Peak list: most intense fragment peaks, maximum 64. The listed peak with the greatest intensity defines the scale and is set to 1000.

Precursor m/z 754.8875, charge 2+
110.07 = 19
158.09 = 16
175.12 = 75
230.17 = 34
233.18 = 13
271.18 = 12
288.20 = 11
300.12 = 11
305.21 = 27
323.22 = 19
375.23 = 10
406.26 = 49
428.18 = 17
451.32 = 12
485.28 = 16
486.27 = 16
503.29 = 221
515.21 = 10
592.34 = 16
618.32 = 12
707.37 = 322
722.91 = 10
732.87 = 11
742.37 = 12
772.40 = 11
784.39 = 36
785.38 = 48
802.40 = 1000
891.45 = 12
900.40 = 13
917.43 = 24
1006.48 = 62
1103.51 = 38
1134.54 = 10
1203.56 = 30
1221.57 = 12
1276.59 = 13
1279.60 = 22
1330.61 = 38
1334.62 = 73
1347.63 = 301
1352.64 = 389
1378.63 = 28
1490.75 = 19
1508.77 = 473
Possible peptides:
#1 [+304.2071]-TWDPSDQSLR [secure, 99%]
Modifications: a TMTpro tag on the N-terminus
Formula: C59[13C]7H102N16[15N]2O22
Error: +0.9 ppm
Backbone bonds with an ion: 8 of 9
From protein: Shisa family member 9 (Shisa9, A0A8I6ACW8)
Species: Rattus norvegicus
Measured neutral mass: 1507.760 Da
Assigned peaks:
* 158.09 = y1-NH3+
* 175.12 = y1+
* 271.18 = y2-NH3+
* 288.20 = y2+
* 300.12 = internal DPS
* 305.21 = tag ion
* 375.23 = y3+
* 406.26 = b1+
* 428.18 = internal PSDQ
* 485.28 = y4-H2O+
* 486.27 = y4-NH3+
* 503.29 = y4+
* 515.21 = internal PSDQS
* 592.34 = b2+
* 618.32 = y5+
* 707.37 = b3+
* 784.39 = y7-H2O+
* 785.38 = y7-NH3+
* 802.40 = y7+
* 891.45 = b5+
* 900.40 = y8-NH3+
* 917.43 = y8+
* 1006.48 = b6+
* 1103.51 = y9+
* 1134.54 = b7+
* 1203.56 = b8-H2O+
* 1221.57 = b8+
* 1508.77 = parent+

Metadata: Biological source: Rattus norvegicus. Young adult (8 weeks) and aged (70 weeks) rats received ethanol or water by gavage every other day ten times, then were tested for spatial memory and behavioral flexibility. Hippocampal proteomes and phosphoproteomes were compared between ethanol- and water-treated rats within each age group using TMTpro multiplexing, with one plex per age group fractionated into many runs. Conditions of this sample: material: hippocampus; time: young adult (8 weeks old at start); tmt mix: ethanol gavage and water gavage rats; fraction: 19. Digestion protease: trypsin. The peptides were measured on Q Exactive HF.